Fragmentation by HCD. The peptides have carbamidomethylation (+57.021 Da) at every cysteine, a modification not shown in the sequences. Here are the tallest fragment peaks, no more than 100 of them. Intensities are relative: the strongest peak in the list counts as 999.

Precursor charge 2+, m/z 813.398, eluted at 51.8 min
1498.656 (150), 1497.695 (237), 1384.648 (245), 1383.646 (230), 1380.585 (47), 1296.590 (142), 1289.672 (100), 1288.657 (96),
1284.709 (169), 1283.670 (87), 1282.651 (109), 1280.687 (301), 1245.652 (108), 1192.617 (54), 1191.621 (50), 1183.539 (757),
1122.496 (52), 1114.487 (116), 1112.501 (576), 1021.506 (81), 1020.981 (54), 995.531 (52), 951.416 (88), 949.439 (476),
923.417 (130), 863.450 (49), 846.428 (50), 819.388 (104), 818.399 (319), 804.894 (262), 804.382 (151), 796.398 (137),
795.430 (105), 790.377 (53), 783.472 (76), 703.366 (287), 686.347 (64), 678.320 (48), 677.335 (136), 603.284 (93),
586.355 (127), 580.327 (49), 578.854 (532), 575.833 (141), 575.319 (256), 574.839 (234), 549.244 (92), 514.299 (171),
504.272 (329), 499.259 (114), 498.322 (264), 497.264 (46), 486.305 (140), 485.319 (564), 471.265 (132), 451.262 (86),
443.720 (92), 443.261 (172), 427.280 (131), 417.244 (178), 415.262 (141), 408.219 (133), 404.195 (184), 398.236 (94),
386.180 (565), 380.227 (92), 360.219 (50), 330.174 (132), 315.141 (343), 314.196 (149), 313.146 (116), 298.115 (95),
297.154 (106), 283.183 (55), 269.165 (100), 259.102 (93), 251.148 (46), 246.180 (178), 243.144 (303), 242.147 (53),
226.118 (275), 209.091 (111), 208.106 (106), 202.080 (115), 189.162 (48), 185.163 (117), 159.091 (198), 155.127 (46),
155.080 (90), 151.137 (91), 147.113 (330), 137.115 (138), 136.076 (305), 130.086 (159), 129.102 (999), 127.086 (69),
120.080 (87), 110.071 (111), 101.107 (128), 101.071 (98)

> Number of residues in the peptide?
Number of residues: 15.

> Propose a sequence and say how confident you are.
- KNSIAYMDQASGNVK (prob. 99%)

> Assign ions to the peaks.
{"Imm-Q": 101.07, "a1": 101.11, "y1-H2O": 129.10, "y1-NH3": 130.09, "Imm-Y": 136.08, "y1": 147.11, "b2-NH3": 226.12, "b2": 243.14, "y2": 246.18, "int(SGN)": 259.10, "b3-NH3": 313.15, "b3": 330.17, "y3": 360.22, "a4": 415.26, "y4": 417.24, "b4": 443.26, "a5": 486.31, "b5-NH3": 497.26, "y5": 504.27, "b5": 514.30, "y6": 575.32, "y7-NH3": 686.35, "y7": 703.37, "b7-H2O": 790.38, "precursor-H2O^2": 804.38, "precursor-NH3^2": 804.89, "y8": 818.40, "b8": 923.42, "y9": 949.44, "y10": 1112.50, "y11": 1183.54, "y13": 1383.65, "y13 iso1": 1384.65, "y14": 1497.70}

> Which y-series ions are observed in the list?
y1, y2, y3, y4, y5, y6, y7, y8, y9, y10, y11, y13 and y14.

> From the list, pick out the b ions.
b2, b3, b4, b5 and b8.

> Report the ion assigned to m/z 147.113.
At m/z 147.113 the ion is y1, which denotes the last residue (K), charge 1+.